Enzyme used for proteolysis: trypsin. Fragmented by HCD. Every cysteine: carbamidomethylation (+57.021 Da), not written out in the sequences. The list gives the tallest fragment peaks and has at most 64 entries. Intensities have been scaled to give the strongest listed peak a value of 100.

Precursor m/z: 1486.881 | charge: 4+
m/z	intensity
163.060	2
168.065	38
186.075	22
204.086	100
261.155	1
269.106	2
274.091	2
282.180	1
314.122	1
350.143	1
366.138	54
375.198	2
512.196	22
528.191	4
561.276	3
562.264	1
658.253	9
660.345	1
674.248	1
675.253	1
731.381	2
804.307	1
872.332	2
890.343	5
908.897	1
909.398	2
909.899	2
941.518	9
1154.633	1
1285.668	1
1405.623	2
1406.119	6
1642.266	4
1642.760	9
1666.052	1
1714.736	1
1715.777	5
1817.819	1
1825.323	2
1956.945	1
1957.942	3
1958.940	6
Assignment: unassigned
Precursor neutral mass: 5943.495 Da